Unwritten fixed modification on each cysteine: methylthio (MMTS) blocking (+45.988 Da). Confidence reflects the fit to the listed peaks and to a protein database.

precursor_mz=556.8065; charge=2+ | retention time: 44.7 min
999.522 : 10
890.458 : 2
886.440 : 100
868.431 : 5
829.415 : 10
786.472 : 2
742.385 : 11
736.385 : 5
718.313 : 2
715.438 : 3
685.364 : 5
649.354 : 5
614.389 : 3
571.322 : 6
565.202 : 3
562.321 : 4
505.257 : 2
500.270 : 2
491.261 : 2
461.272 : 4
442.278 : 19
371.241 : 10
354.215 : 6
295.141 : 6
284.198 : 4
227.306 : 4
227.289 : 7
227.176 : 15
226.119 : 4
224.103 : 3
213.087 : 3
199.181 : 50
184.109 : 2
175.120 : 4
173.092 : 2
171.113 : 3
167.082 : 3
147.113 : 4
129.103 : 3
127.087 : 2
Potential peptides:
  LLGSGNEAPVR (secure, 99%)
Formula: C47H81N15O16 | Calculated monoisotopic mass: 1111.5986 Da | Bonds covered: 8 of 10
What each peak is:
  171.113 internal LG
  175.120 y1
  199.181 a2
  227.176 b2
  284.198 b3
  354.215 y3-NH3
  371.241 y3
  442.278 y4
  491.261 y10-H2O^2
  500.270 y10^2
  571.322 y5
  685.364 y6
  829.415 y8
  868.431 y9-H2O
  886.440 y9
  999.522 y10

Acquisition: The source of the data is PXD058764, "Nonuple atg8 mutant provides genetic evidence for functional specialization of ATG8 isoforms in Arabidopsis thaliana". The sample is from Arabidopsis thaliana. The sample: strain: Col-0; material: seedlings, 7-day-old; extract: streptavidin pull-down of biotinylated proteins, on-bead trypsin digest. For digestion, trypsin was used. The instrument in this experiment was Orbitrap Exploris 480; ions were fragmented by HCD.